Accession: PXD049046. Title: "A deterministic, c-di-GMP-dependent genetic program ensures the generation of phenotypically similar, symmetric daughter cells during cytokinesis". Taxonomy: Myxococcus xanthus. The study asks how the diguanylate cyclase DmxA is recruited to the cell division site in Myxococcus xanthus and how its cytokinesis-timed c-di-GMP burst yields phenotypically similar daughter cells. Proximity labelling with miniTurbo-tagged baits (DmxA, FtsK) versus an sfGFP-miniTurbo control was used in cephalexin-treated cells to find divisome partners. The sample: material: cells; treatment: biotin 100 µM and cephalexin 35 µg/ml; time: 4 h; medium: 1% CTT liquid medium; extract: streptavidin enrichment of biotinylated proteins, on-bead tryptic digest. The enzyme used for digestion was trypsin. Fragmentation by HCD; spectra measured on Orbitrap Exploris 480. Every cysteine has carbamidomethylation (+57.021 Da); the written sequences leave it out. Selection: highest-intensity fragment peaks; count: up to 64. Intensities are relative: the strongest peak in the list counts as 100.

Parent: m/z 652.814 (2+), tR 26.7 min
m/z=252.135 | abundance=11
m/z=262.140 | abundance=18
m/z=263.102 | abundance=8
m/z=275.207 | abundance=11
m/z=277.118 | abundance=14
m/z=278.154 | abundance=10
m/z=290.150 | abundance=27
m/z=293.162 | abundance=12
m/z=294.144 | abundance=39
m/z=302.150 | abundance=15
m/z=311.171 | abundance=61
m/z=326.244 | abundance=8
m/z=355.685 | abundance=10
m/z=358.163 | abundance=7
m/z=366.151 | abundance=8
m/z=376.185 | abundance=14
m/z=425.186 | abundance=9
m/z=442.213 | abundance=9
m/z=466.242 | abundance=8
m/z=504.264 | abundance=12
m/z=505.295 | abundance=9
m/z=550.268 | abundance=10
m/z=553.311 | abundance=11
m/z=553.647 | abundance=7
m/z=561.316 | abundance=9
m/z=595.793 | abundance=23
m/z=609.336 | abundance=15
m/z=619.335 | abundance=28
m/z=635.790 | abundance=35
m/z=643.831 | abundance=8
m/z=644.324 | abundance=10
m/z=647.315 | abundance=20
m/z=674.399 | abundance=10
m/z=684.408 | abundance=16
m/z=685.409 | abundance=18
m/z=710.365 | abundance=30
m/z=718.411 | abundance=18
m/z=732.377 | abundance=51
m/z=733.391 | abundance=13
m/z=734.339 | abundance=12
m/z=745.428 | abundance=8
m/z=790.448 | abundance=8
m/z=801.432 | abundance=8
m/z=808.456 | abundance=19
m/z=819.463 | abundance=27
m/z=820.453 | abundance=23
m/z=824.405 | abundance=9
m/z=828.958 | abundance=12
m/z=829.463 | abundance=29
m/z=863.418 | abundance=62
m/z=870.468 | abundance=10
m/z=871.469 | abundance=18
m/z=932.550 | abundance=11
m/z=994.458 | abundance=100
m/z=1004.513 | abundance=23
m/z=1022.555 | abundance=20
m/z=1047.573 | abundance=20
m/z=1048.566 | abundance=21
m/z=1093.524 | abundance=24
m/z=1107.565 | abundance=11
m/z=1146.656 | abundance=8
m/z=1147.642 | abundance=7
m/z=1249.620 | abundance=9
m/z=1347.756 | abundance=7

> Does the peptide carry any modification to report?
Modifications to report: none.

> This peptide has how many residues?
Residues: 11.

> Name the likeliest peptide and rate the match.
- NPVMMLDEIDK: very strong

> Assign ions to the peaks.
262.14 is y2; 504.26 is y4; 732.38 is y6; 863.42 is y7; 994.46 is y8; 1093.52 is y9; 595.79 is y10++; 311.17 is b3; 442.21 is b4; 293.16 is b3-H2O; 294.14 is b3-NH3; 425.19 is b4-NH3; 358.16 is int LDE
Further peaks fit a co-eluting peptide: VPTPNVSLVDLTVNTEKK/3 at m/z 652.03, with 275.21 is y2; 505.30 is y4; 718.41 is y6; 808.46 is b8; 819.46 is y7; 1022.56 is b10; 1047.57 is y9